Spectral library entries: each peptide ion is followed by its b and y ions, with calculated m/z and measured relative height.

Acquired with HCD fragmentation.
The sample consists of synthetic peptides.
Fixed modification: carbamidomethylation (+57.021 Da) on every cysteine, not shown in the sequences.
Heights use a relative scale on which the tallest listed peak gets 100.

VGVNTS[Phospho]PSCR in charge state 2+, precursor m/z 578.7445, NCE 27
157.0972 19 [b2]
175.1190 17 [y1]
256.1656 23 [b3]
370.2085 24 [b4]
394.1439 9 [y6^2]
451.1653 28 [y7^2]
500.6995 22 [y8^2]
519.2344 100 [y4]
686.2327 37 [y5]
787.2805 35 [y6]
901.3234 79 [y7]
1057.4132 30 [y9]

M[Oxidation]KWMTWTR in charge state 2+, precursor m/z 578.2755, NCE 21
175.1190 7 [y1]
276.1376 46 [b2]
276.1666 5 [y2]
462.2169 23 [b3]
504.7578 7 [y7^2]
563.2936 17 [y4]
593.2574 9 [b4]
694.3341 42 [y5]
880.4134 100 [y6]
981.4321 4 [b7]
1008.5084 4 [y7]

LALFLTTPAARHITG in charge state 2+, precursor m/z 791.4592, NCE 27
185.1284 15 [b2]
290.1711 1 [y3]
298.2125 35 [b3]
411.7327 2 [y8^2]
427.2299 3 [y4]
445.2809 34 [b4]
462.2565 1 [y9^2]
512.7803 3 [y10^2]
558.3650 11 [b5]
569.3224 6 [y11^2]
583.3311 4 [y5]
642.8566 16 [y12^2]
646.8773 19 [b12^2]
654.3682 4 [y6]
659.4127 4 [b6]
699.3986 16 [y13^2]
703.4194 24 [b13^2]
725.4053 4 [y7]
734.9172 3 [y14^2]
753.9432 8 [b14^2]
760.4603 4 [b7]
822.4581 100 [y8]
923.5057 39 [y9]
1024.5535 77 [y10]
1137.6375 39 [y11]
1155.6885 4 [b11]
1284.7059 14 [y12]
1292.7473 5 [b12]
1397.7899 2 [y13]

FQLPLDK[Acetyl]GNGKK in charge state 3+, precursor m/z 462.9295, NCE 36
147.1128 56 [y1]
275.2078 5 [y2]
276.1343 100 [b2]
332.2292 13 [y3]
337.2032 7 [y6^2]
389.2183 6 [b3]
446.2722 5 [y4]
451.2587 5 [y8^2]
486.2711 12 [b4]
499.7851 94 [y9^2]
503.2936 46 [y5]
556.3271 10 [y10^2]
673.3992 40 [y6]
788.4261 73 [y7]
884.4876 5 [b7]
901.5101 57 [y8]
998.5629 28 [y9]

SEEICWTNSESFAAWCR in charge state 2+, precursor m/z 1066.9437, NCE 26
175.1190 13 [y1]
217.0819 30 [b2]
335.1496 53 [y2]
346.1245 99 [b3]
459.2086 28 [b4]
521.2289 70 [y3]
592.2661 56 [y4]
619.2392 35 [b5]
663.3032 48 [y5]
805.3185 10 [b6]
810.3716 29 [y6]
837.8430 24 [y13^2]
897.4036 54 [y7]
1026.4462 31 [y8]
1107.4412 8 [b9]
1113.4781 46 [y9]
1227.5211 75 [y10]
1328.5688 100 [y11]
1514.6481 43 [y12]
1674.6788 30 [y13]

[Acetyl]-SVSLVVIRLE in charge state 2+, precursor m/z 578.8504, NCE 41
148.0604 7 [y1]
229.1183 12 [b2]
261.1445 8 [y2]
316.1503 22 [b3]
417.2456 20 [y3]
429.2344 11 [b4]
528.3028 8 [b5]
530.3297 33 [y4]
629.3981 78 [y5]
728.4665 100 [y6]
841.5505 23 [y7]
896.5564 3 [b8]
928.5826 28 [y8]

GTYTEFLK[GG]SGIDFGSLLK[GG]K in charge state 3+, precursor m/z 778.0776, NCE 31
147.1128 17 [y1]
159.0764 19 [b2]
322.1397 6 [b3]
389.2507 49 [y2]
423.1874 17 [b4]
453.7740 11 [y7^2]
502.3347 38 [y3]
511.2875 7 [y8^2]
552.2300 10 [b5]
567.8295 3 [y9^2]
596.3402 3 [y10^2]
615.4188 19 [y4]
639.8563 12 [y11^2]
699.2985 8 [b6]
702.4509 39 [y5]
713.8461 3 [b12^2]
759.4723 100 [y6]
760.9252 57 [y12^2]
812.3825 9 [b7]
817.4672 43 [y13^2]
891.0015 42 [y14^2]
906.5407 54 [y7]
955.5227 27 [y15^2]
1006.0466 42 [y16^2]
1021.5677 83 [y8]
1054.5204 13 [b8]
1087.5782 16 [y17^2]
1134.6517 9 [y9]
1141.5524 4 [b9]
1191.6732 24 [y10]
1198.5739 8 [b10]
1278.7052 41 [y11]